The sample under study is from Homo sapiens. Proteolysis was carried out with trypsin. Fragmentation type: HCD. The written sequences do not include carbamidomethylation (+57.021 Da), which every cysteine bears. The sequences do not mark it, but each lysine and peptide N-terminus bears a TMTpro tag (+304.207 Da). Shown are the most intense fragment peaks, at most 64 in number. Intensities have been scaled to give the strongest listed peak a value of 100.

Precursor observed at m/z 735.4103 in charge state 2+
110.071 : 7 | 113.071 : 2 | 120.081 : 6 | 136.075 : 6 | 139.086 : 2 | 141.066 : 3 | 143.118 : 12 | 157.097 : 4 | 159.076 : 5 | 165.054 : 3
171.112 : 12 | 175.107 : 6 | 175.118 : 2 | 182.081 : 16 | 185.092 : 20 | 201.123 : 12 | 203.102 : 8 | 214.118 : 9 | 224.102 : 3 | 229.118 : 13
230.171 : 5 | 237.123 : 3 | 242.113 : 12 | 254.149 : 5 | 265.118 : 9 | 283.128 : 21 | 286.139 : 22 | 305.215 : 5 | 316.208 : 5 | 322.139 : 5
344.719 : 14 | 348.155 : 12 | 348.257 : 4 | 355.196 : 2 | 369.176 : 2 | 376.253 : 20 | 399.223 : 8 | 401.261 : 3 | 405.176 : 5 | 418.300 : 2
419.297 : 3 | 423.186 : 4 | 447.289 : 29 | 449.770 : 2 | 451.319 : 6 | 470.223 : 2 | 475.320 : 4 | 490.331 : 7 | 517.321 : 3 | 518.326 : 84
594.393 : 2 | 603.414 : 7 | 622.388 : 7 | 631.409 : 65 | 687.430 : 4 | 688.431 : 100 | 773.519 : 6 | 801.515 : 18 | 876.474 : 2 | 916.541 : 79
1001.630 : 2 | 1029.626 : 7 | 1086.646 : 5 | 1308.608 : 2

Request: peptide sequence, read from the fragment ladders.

From precursor m/z 735.4103 and charge 2+, the neutral mass comes to 1468.806 Da.

The b ions, taken from the N-terminus, build up from a proton (1.007):
b1 376.253: +375.246 = A with the terminal +304.21
b2 447.289: +71.036 = A
b3 518.326: +71.037 = A
b4 631.409: +113.083 = L/I
b5 688.431: +57.022 = G
b6 801.515: +113.084 = L/I
b7 916.541: +115.026 = D
b8 1029.626: +113.085 = L/I
b9 1086.646: +57.020 = G
MH+ minus water minus the last b ion: 365.16 = an unread stretch

Putting the steps together: AAALGLDLG<gap 365.16>. This is not a full sequence. L is written for L/I.

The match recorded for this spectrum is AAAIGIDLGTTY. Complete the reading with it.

TTY accounts for the 365.16 gap (calc. 365.159).
Total: 1468.810 Da calculated, 1468.806 Da from the precursor.

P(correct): 0.99
Labelled peaks: 136.075 imm(Y); 141.066 int. GT-H2O; 143.118 int. IG-CO; 159.076 int. GT; 171.112 int. IG; 175.107 int. TT-CO; 182.081 y1; 185.092 int. TT-H2O; 201.123 int. ID-CO; 203.102 int. TT; 229.118 int. ID; 265.118 y2-H2O; 283.128 y2; 286.139 int. GID; 305.215 whole tag; 348.257 a1; 376.253 b1; 399.223 int. IGID; 419.297 a2; 423.186 y4-H2O; 447.289 b2; 490.331 a3; 518.326 b3; 603.414 a4; 631.409 b4; 688.431 b5; 773.519 a6; 801.515 b6; 916.541 b7; 1001.630 a8; 1029.626 b8; 1086.646 b9